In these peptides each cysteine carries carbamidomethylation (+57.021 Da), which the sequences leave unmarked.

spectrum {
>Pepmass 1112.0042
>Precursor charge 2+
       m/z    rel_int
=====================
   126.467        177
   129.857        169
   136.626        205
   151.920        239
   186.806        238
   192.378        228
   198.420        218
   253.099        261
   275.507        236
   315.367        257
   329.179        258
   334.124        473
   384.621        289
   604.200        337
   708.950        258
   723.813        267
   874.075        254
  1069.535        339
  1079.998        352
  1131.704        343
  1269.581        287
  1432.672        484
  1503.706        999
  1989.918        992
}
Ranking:
* WM(ox)EGTVAYAESHDQALVGDK: uncertain
Matched peaks: y10 at 1069.54, y13 at 1432.67, y14 at 1503.71, b2 at 334.12

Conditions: Organisms in this study: Spodoptera frugiperda and Trichoplusia ni. Conditions of this sample: strain: High Five; material: cells; extract: tryptic peptides, high pH reversed-phase prefractionated; method: MaxQuant Andromeda peak list, HCD FTMS. Protease: trypsin. Fragments with a clear isotope pattern were recalculated as singly charged ions.